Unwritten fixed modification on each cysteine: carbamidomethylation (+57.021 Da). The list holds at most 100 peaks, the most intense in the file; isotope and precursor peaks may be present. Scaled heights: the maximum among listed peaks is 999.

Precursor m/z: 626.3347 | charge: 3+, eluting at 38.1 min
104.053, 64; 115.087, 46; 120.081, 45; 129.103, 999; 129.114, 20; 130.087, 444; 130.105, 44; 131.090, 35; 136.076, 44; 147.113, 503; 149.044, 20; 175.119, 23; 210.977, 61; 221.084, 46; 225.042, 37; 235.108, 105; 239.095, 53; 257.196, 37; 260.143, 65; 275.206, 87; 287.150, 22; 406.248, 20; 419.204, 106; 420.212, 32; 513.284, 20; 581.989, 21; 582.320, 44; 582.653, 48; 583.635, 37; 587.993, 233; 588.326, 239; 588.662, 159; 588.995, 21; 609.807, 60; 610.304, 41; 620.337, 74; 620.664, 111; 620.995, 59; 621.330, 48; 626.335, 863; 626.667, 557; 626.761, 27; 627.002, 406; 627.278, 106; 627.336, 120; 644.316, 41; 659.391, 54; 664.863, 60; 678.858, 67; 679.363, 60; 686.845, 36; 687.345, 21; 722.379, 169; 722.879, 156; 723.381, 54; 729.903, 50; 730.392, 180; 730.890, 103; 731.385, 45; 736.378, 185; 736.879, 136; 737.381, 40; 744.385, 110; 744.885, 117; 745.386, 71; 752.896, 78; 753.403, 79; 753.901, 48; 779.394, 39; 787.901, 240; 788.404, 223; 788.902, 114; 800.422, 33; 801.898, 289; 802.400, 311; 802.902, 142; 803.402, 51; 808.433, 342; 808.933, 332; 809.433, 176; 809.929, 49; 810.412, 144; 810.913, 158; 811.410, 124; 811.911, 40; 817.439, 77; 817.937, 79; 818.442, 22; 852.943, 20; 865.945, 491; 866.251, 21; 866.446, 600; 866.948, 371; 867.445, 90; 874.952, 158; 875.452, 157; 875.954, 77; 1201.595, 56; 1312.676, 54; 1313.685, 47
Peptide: DFRPQMSTVRPGVMKK
Assignment confidence: 0.99
Mods: none
Error: +0.6 ppm
Share of listed intensity explained: 63%
Cleavages seen: 8 of 15
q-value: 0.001
Protein: Electron transfer flavoprotein subunit alpha (etfA3, Q18AQ5)
Residues: 151-166
Precursor neutral mass: 1875.982 Da
Order not shown by the fragments: F2-R3, P4-Q5, M6-R10, P11-G12
Explained peaks: 104.05: Imm-M, 120.08: Imm-F, 129.10: y1-18, 129.11: Imm-R, 130.09: y1-17, 130.11: y1-18+i, 131.09: y1-17+i, 147.11: y1, 235.11: a2, 257.20: y2-18, 275.21: y2, 406.25: y3, 419.20: b3, 420.21: b3+i, 513.28: internal PGVMK, 587.99: y15(3+), 588.33: y15(3+)+i, 588.66: y15(3+)+2i, 589.00: y15(3+)+3i, 609.81: b10(2+), 610.30: b10(2+)+i, 620.34: precursor-18(3+), 620.66: precursor-17(3+), 621.00: precursor-17(3+)+i, 621.33: precursor-17(3+)+2i, 626.34: precursor(3+), 626.67: precursor(3+)+i, 627.00: precursor(3+)+2i, 627.34: precursor(3+)+3i, 644.32: b5, 659.39: y6, 686.85: b12(2+), 687.35: b12(2+)+i, 729.90: y13(2+), 736.38: b13(2+), 736.88: b13(2+)+i, 737.38: b13(2+)+2i, 801.90: b14(2+), 802.40: b14(2+)+i, 802.90: b14(2+)+2i, 803.40: b14(2+)+3i, 865.95: b15(2+), 866.45: b15(2+)+i, 866.95: b15(2+)+2i, 867.45: b15(2+)+3i

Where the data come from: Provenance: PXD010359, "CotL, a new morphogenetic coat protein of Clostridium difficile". Derived from Clostridioides difficile 630. Experimental condition: strain: 630; material: spores; extract: total spore proteins, urea 8 M. Protease for the digest: trypsin. Fragmentation was carried out by HCD, with Q Exactive HF as the instrument.